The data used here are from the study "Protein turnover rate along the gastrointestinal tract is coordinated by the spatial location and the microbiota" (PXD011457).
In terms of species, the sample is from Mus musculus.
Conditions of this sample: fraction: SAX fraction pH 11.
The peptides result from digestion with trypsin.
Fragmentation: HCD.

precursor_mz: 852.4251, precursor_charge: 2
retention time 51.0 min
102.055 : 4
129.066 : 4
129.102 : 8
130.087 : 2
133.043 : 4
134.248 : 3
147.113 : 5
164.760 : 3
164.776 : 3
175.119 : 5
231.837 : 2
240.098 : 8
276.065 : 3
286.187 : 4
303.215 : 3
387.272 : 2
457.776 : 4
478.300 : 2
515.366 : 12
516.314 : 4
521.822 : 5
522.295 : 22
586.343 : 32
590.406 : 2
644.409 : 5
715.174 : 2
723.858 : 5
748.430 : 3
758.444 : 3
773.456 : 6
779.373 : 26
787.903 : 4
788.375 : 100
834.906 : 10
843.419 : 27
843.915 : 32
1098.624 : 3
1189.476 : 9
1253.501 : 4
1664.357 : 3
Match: EQC[Carbamidomethyl]DERIEEVIRK (prob. 99%)
Mods: carbamidomethylation on C3
Formula: C69H118N22O26S
Calculated monoisotopic mass: 1702.8308 Da
Precursor mass error: +2.8 ppm
Intensity explained: 51%
Bonds covered: 8 of 12
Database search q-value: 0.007
Source protein: Golgi membrane protein 1 (Golm1, Q91XA2)
Order not fixed by the main ion series: Q2-D4, R6-I7, V10-I11
Ion assignments: y1 (147.113), y2 (303.215), y4 (515.366), y5 (644.409), y6 (773.456), y8 2+ (521.822), y9 2+ (586.343), y12 2+ (787.903), b9 (1189.476), b12 2+ (779.373), y1-H2O (129.102), y1-NH3 (130.087), y2-NH3 (286.187), b2-H2O (240.098), a1 (102.055), parent-H2O 2+ (843.419), parent-NH3 2+ (843.915), int(C[Carbamidomethyl]D) (276.065), immonium C(cam) (133.043)